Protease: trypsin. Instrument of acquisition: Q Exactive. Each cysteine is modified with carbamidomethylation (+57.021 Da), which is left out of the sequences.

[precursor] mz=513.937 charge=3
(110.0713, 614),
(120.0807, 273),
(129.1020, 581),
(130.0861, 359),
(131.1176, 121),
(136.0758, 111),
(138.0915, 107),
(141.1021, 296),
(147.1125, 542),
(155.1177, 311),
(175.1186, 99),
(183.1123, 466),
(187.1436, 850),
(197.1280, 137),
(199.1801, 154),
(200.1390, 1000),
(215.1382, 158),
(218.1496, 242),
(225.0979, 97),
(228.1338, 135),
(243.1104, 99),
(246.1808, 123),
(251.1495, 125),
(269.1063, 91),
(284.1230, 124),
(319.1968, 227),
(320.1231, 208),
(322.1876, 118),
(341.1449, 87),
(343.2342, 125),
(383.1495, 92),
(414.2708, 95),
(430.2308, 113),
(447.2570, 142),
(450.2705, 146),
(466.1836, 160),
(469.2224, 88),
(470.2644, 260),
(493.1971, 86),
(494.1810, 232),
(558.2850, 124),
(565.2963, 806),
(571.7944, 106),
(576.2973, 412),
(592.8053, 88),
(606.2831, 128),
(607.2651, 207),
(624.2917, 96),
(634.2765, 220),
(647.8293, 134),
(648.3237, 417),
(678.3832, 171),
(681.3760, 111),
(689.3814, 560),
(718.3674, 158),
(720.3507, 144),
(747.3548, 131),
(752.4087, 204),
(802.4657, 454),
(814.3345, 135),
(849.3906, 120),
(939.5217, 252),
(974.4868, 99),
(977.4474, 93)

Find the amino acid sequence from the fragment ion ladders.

A neutral mass of 1538.789 Da follows from the precursor at m/z 513.937 with charge 3+.

With water plus a proton (19.018) as the starting point, the y ladder from the C-terminus reads:
y1 147.1125: +128.0947 = K
y2 218.1496: +71.0371 = A
y3 319.1968: +101.0472 = T
y4 447.2570: +128.0602 = Q
y5 576.2973: +129.0403 = E
y6 689.3814: +113.0841 = L/I
y7 802.4657: +113.0843 = L/I
y8 939.5217: +137.0560 = H
End of the y ladder to MH+: 600.27 = unidentified residues

These singly charged ions give only part of the sequence: <600.27>HLLEQTAK. L = Leu or Ile.

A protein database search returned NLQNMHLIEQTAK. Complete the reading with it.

- NLQNM: calculated 600.269, observed 600.27
The whole peptide comes to 1538.788 Da, against 1538.789 measured.

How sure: 99%
Peak identities: y1 = 147.1125 | y2 = 218.1496 | y3 = 319.1968 | y4 = 447.2570 | y5 = 576.2973 | y6 = 689.3814 | y7 = 802.4657 | y8 = 939.5217 | y8^2 = 470.2644 | y10^2 = 592.8053 | b2 = 228.1338 | y1-H2O = 129.1020 | y1-NH3 = 130.0861 | y4-NH3 = 430.2308 | y5-H2O = 558.2850 | y11-H2O^2 = 647.8293 | y11-NH3^2 = 648.3237 | a2 = 200.1390 | int(QN) = 243.1104 | int(HL) = 251.1495 | int(MH) = 269.1063 | int(NMH) = 383.1495 | imm H = 110.0713